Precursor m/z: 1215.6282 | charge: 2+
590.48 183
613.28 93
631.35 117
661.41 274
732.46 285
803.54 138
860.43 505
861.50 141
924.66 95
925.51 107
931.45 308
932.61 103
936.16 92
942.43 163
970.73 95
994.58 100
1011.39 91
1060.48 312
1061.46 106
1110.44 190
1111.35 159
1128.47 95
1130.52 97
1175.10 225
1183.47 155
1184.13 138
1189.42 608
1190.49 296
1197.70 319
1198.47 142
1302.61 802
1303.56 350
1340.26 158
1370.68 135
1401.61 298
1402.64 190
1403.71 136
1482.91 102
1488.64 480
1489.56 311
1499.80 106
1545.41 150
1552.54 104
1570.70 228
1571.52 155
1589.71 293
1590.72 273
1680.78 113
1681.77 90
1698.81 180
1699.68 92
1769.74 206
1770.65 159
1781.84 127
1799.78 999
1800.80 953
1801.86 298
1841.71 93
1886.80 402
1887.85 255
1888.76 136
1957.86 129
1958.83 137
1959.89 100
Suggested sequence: TEELASPLTSVIEEAGAAAATAVTK
Estimated confidence: firm, 99%
Also possible: n/a
Mods: none | Chemical formula: C104H176N26O40 | Precursor mass error: -4.9 ppm | Matched intensity: 77% | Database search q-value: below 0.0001 | From protein: Uncharacterized protein (BEMITA_LOCUS14304, A0A9P0CFS5) | Position in protein: 177-201 | Species: Bemisia tabaci
Fragment annotation: 613.28 (b6-H2O) | 661.41 (y7) | 732.46 (y8) | 860.43 (y10) | 861.50 (y10 isotope) | 931.45 (y11) | 932.61 (y11 isotope) | 942.43 (b9) | 1011.39 (b10-H2O) | 1060.48 (y12) | 1061.46 (y12 isotope) | 1110.44 (b11-H2O) | 1111.35 (b11-H2O isotope) | 1128.47 (b11) | 1189.42 (y13) | 1190.49 (y13 isotope) | 1302.61 (y14) | 1303.56 (y14 isotope) | 1370.68 (b13) | 1401.61 (y15) | 1402.64 (y15 isotope) | 1488.64 (y16) | 1489.56 (y16 isotope) | 1570.70 (b15) | 1571.52 (b15 isotope) | 1589.71 (y17) | 1590.72 (y17 isotope) | 1680.78 (b17-H2O) | 1681.77 (b17-H2O isotope) | 1698.81 (b17) | 1699.68 (b17 isotope) | 1769.74 (b18) | 1770.65 (b18 isotope) | 1781.84 (y19-H2O) | 1799.78 (y19) | 1800.80 (y19 isotope) | 1886.80 (y20) | 1887.85 (y20 isotope) | 1957.86 (y21) | 1958.83 (y21 isotope)

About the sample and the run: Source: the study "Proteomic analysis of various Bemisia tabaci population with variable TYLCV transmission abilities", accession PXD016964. The analysed material came from Bemisia tabaci. Sample details: material: whole adult insects; medium: cotton seedlings. The peptides result from digestion with trypsin. What were the spectra measured on? LTQ Orbitrap Velos. MS2 resolution: low (0.5 m/z tolerance).